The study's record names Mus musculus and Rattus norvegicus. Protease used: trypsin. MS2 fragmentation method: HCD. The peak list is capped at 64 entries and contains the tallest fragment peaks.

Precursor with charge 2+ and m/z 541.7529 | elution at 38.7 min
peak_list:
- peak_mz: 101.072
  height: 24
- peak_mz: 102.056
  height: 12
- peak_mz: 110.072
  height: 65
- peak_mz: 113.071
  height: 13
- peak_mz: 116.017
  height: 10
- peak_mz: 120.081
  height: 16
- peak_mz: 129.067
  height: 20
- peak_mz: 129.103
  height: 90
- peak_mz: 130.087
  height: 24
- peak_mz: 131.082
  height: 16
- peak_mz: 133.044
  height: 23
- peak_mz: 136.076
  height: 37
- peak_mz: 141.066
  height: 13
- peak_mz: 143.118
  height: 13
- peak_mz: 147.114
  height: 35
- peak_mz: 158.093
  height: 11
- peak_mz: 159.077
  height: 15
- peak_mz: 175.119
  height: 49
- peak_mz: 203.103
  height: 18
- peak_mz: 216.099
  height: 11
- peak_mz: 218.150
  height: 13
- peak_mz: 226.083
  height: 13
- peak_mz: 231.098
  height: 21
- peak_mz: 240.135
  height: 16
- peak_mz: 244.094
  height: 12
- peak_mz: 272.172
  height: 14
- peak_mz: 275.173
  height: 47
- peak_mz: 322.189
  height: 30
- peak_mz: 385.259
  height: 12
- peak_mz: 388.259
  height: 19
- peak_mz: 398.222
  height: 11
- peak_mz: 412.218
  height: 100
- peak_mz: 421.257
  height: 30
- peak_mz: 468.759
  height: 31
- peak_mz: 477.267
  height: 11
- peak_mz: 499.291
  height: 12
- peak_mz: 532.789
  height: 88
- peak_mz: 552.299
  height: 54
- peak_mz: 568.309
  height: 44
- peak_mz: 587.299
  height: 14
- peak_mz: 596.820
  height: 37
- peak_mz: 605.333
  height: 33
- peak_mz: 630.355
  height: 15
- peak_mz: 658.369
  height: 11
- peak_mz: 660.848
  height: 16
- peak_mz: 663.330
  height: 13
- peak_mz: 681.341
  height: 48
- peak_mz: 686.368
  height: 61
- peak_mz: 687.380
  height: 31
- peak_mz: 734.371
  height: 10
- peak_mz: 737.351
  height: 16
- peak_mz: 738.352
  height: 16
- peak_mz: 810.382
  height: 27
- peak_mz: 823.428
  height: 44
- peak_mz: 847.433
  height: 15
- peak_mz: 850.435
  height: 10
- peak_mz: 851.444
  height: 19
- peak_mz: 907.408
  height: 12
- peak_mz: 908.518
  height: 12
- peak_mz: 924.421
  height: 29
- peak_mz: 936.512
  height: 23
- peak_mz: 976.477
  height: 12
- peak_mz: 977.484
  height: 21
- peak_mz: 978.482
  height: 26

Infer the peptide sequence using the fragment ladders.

The precursor ion at m/z 541.7529 carries charge 2+, so its neutral mass is 1081.491 Da.

y ions, from the C-terminus, starting at water plus a proton (19.018):
y1 175.119: +156.101 = R
y2 322.189: +147.070 = F
y3 421.257: +99.068 = V
y4 552.299: +131.042 = M
y5 681.341: +129.042 = E
y6 810.382: +129.041 = E
y7 924.421: +114.039 = N
From the last y ion up to MH+: 158.08 = a gap, perhaps A + S, or G + T

Together the steps give [gap 158.08]NEEMVFR, with each open stretch written as its mass.

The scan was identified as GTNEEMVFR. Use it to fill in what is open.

158.08: GT, 158.069 by calculation
Calculated mass 1081.486 Da; observed 1081.491 Da.

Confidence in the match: 99%
Peaks accounted for:
Imm-E 102.056
Imm-F 120.081
a2+ 131.082
b2-H2O+ 141.066
y1-NH3+ 158.093
b2+ 159.077
y1+ 175.119
y2+ 322.189
y3+ 421.257
y4+ 552.299
y5-H2O+ 663.330
y5+ 681.341
y6+ 810.382
y7-NH3+ 907.408
y7+ 924.421